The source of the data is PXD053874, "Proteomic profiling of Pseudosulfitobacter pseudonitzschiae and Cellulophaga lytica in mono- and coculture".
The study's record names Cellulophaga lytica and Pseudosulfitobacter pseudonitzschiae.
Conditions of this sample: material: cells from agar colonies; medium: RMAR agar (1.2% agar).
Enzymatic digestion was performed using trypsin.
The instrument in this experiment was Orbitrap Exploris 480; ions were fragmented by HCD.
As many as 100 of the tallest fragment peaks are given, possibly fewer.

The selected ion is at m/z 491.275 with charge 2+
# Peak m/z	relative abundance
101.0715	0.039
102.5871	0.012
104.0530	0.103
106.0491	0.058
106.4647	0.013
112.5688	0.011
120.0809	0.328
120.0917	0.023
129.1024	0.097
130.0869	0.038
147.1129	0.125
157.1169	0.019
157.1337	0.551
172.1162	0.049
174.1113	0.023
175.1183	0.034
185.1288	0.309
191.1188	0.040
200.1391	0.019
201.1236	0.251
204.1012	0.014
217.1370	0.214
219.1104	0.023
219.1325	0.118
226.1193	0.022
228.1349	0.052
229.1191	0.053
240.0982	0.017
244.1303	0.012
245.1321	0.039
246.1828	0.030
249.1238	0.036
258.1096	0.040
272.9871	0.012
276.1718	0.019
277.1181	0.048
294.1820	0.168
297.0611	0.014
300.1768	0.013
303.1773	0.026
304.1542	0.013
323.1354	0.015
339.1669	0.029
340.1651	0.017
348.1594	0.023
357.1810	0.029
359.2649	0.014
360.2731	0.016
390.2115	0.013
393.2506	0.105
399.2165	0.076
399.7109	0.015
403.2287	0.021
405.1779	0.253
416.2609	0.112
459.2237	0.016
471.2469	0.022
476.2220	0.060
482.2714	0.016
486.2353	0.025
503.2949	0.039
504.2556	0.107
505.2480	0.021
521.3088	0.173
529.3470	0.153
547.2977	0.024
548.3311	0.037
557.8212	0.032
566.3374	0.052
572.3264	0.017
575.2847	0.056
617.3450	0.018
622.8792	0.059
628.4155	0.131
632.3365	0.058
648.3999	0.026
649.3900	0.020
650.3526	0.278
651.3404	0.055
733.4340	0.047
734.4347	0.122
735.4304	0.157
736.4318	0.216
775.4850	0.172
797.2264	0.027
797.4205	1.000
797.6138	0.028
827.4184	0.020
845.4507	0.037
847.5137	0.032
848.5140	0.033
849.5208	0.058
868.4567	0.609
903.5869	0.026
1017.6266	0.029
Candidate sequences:
1) LAFEQVFK | 99%
Matched intensity: 57% | Backbone bonds with an ion: 7 of 7 | Source protein: Glutamate dehydrogenase (Celly_1066, F0REU0) | Position in protein: 107-114 | Protein's organism: Cellulophaga lytica | Neutral mass: 980.535 Da | Specificity: one end was not made by the enzyme | Residues whose order the peaks leave open: none
Fragment matches: 101.07 = Imm-Q, 120.08 = Imm-F, 129.10 = y_1-H2O, 130.09 = y_1-NH3, 147.11 = y_1, 157.13 = a_2, 185.13 = b_2, 200.14 = internal QV-CO, 228.13 = internal QV, 240.10 = internal EQ-H2O, 249.12 = internal FE-CO, 258.11 = internal EQ, 276.17 = y_2-H2O, 277.12 = internal FE, 294.18 = y_2, 390.21 = y_6-H2O++, 393.25 = y_3, 399.22 = y_6++, 405.18 = internal FEQ, 482.27 = precursor-H2O++, 503.29 = y_4-H2O, 521.31 = y_4, 632.34 = y_5-H2O, 650.35 = y_5, 797.42 = y_6, 868.46 = y_7